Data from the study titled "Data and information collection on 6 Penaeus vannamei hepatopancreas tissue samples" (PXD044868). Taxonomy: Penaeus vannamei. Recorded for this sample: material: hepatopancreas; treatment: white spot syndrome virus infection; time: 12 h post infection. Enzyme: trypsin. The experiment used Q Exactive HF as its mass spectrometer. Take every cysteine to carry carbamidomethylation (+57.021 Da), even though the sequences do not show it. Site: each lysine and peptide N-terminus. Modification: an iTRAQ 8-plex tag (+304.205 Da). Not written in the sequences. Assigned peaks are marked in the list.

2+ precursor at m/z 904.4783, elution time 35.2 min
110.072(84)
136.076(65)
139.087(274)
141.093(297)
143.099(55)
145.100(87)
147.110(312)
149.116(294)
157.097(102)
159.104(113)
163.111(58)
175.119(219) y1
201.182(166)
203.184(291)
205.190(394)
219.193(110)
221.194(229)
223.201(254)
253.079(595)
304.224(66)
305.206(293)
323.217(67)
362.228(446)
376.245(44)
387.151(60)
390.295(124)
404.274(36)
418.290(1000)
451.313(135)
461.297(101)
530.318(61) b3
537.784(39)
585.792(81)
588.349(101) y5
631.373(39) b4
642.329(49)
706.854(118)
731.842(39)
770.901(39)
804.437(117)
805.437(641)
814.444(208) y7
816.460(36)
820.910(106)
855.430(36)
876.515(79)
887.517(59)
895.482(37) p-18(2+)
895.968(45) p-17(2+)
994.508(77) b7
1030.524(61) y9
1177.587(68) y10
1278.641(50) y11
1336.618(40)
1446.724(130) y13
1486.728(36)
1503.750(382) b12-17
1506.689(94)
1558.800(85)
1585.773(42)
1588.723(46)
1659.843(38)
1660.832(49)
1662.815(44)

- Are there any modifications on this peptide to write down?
  No modifications to list.

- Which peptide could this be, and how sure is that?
  1. GPATFSEPETQALR, 0.99